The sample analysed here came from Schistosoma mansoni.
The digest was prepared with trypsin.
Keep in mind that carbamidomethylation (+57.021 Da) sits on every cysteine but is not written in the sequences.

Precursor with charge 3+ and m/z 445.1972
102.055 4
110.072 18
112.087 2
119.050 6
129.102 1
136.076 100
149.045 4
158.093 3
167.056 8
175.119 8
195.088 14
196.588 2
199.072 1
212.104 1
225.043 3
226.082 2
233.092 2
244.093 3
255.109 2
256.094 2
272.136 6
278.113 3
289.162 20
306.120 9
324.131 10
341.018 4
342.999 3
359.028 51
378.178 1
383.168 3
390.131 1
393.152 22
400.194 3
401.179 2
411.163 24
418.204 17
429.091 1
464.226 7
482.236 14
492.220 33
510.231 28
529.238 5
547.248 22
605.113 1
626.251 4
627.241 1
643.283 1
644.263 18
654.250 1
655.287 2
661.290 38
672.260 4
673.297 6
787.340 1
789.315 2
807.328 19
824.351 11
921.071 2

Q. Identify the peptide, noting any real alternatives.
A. {"HGESVYNEENR": 0.99}

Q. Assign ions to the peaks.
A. Imm-E (102.06), Imm-H (110.07), Imm-R-NH3 (112.09), Imm-Y (136.08), y1-NH3+ (158.09), y1+ (175.12), b2+ (195.09), int. NE-H2O (226.08), int. NE (244.09), y2-NH3+ (272.14), int. YN (278.11), y2+ (289.16), b3-H2O+ (306.12), b3+ (324.13), a4+ (383.17), b4-H2O+ (393.15), y3-H2O+ (400.19), y3-NH3+ (401.18), b4+ (411.16), y3+ (418.20), a5+ (482.24), b5-H2O+ (492.22), b5+ (510.23), y4-H2O+ (529.24), y4+ (547.25), y5-H2O+ (643.28), y5-NH3+ (644.26), b6-H2O+ (655.29), y5+ (661.29), b6+ (673.30), b7+ (787.34), y6-NH3+ (807.33), y6+ (824.35)

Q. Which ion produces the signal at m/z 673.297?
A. The peak at m/z 673.297 is the ion b6+, which here means the first 6 residues (HGESVY), charge 1+.

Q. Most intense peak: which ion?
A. Assignment for m/z 136.076: Imm-Y, i.e. the immonium ion of tyrosine.

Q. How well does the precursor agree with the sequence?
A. The error is +0.2 ppm relative to the theoretical m/z of 445.1971.